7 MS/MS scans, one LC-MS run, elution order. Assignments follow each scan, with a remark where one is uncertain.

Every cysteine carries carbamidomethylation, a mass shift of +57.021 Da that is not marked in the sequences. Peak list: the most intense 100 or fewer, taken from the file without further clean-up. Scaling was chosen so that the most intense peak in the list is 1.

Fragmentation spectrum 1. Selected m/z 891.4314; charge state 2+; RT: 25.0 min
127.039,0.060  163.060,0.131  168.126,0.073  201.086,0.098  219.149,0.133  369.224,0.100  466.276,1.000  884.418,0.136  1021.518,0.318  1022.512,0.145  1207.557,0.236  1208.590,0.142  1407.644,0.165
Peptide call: FVQAEGEGGGQGAQPPPR
Estimated confidence: low, 60%
Other candidates: something unlisted (low, 40%)
What each peak is: 201.086 internal AE; 219.149 a2; 369.224 y3; 466.276 y4; 1021.518 y11; 1407.644 y15

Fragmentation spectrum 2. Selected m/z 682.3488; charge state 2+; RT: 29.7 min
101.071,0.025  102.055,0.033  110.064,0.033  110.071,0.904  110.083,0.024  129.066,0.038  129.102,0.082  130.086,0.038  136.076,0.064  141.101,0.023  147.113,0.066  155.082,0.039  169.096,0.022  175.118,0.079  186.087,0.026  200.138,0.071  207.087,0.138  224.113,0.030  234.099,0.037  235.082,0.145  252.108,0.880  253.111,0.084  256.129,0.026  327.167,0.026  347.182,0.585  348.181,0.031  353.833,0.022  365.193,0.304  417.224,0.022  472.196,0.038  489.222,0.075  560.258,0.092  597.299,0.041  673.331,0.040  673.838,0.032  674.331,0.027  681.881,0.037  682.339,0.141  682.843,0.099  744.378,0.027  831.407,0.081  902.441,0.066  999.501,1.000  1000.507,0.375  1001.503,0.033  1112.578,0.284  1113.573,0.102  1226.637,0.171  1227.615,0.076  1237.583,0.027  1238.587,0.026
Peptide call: MAGQATIASARMR
Estimated confidence: low, 60%
Other candidates: something unlisted (low, 40%)
What each peak is: 101.071 imm(Q); 175.118 y1; 560.258 b6; 673.331 b7; 674.331 b7+i; 744.378 b8; 831.407 b9; 902.441 b10

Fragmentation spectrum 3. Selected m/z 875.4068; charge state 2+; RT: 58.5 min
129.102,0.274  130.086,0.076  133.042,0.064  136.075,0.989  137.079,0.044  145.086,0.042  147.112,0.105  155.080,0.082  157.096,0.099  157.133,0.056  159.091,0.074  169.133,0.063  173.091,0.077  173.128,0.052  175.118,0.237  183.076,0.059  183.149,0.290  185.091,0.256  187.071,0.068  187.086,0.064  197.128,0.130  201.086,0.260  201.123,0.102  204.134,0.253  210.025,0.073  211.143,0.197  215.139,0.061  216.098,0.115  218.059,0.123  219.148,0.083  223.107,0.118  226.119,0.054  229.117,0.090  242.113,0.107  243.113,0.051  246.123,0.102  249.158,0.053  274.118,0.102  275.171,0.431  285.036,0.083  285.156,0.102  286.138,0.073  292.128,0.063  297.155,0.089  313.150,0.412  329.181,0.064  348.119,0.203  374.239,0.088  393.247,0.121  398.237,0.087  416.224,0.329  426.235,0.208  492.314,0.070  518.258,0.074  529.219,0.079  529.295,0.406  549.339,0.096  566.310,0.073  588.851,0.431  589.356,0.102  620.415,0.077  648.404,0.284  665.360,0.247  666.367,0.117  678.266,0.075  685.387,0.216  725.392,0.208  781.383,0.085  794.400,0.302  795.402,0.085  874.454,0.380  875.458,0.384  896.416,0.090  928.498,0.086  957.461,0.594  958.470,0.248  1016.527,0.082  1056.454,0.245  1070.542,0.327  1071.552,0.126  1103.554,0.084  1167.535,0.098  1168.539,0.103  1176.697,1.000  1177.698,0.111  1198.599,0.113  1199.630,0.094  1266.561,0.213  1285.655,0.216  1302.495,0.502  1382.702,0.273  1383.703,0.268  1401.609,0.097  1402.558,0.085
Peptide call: no confident match

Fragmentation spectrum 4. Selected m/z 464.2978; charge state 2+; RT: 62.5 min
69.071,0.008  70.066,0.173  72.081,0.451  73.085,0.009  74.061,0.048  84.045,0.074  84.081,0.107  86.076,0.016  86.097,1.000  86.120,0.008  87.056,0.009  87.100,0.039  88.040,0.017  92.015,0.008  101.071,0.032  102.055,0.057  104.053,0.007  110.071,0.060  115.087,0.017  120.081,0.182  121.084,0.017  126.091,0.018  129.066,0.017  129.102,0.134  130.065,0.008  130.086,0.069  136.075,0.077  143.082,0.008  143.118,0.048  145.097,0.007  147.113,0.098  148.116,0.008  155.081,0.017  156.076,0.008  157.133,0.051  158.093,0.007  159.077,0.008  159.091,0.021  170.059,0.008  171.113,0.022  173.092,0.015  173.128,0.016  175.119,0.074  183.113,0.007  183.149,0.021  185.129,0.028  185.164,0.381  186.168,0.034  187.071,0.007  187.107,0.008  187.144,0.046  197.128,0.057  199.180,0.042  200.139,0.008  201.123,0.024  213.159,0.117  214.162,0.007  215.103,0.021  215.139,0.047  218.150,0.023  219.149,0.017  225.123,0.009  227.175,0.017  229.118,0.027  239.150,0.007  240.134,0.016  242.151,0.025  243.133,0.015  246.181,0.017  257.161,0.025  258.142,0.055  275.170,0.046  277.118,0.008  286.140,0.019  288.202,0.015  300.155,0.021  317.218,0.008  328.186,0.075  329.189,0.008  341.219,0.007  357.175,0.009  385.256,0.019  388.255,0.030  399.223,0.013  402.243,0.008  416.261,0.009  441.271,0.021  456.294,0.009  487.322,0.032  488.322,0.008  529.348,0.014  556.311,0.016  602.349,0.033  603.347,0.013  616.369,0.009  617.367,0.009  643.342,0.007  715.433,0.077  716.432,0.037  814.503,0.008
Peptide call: no peptide assigned

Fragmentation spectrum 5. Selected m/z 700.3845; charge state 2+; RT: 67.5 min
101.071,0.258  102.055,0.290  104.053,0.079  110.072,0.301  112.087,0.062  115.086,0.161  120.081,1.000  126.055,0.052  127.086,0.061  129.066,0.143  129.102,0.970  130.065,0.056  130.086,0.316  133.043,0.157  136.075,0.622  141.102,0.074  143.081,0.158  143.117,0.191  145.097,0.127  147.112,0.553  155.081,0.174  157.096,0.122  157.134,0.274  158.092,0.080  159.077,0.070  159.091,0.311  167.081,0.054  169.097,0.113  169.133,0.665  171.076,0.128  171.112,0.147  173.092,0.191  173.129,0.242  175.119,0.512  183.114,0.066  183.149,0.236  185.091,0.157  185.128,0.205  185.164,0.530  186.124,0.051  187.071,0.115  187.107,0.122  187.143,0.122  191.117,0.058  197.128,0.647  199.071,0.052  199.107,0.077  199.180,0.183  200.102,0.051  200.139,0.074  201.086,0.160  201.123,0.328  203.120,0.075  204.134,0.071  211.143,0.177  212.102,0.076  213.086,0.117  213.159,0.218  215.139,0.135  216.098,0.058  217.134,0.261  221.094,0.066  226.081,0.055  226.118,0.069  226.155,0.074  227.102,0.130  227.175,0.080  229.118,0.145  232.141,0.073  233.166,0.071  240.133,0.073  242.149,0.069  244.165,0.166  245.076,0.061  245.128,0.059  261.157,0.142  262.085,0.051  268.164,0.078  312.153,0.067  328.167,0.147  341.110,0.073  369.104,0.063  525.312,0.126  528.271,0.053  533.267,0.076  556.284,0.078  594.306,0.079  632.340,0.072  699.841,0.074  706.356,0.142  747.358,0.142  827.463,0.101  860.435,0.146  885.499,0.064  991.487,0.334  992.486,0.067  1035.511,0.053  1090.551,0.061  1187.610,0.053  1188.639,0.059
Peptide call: unknown

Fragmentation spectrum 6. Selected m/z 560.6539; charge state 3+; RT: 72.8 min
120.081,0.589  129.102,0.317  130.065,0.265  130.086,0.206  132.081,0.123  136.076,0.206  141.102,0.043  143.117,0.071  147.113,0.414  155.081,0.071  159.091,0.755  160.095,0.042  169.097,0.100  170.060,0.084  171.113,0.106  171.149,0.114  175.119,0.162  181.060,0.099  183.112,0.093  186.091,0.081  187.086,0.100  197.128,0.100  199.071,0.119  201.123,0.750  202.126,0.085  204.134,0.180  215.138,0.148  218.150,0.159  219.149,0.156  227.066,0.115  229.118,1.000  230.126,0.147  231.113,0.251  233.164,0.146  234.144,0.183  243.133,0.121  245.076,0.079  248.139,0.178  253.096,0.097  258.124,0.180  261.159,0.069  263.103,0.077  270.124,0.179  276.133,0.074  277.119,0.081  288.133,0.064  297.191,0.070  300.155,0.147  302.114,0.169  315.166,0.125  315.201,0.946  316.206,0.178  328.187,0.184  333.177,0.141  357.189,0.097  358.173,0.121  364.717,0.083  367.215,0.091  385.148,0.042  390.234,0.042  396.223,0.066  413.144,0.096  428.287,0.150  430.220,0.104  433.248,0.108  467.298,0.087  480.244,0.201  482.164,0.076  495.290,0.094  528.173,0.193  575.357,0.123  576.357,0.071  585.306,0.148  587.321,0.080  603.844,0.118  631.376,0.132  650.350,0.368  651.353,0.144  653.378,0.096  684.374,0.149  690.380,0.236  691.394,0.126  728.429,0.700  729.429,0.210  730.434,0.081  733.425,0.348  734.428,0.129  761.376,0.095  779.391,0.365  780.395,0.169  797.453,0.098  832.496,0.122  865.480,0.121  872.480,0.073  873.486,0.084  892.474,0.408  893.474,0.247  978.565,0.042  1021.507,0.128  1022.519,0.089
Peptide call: unassigned

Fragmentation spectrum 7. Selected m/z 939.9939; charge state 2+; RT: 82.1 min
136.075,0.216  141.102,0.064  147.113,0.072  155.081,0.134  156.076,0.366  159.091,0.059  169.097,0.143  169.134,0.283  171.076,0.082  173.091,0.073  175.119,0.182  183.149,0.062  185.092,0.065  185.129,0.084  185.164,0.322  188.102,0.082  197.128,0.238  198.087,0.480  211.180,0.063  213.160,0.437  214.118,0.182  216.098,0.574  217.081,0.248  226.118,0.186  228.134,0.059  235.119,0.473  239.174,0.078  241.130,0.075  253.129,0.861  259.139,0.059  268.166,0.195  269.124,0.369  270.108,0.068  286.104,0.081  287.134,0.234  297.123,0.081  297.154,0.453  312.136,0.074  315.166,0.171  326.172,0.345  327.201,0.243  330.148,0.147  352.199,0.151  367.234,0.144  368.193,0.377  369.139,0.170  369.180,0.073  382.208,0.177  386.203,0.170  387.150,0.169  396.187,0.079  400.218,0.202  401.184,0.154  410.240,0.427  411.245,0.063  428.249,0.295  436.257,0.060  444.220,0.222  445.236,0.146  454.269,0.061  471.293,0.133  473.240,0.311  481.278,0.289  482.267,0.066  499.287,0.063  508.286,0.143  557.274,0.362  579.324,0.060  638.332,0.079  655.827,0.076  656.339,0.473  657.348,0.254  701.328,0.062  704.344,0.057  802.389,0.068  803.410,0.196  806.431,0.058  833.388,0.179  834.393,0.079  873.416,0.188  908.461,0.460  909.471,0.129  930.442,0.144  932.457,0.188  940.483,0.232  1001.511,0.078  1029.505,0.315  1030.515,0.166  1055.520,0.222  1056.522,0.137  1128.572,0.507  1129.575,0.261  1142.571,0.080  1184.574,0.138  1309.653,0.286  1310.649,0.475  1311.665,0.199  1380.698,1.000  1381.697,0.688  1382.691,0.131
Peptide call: no reliable match

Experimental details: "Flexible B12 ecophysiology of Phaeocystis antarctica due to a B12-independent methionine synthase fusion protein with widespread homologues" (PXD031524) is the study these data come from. The sample was taken from Phaeocystis antarctica. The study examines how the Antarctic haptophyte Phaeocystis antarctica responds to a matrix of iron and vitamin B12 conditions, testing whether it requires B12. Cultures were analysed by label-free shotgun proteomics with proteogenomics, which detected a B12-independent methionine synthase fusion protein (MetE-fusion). The digestion used trypsin. MS/MS acquired on Q Exactive.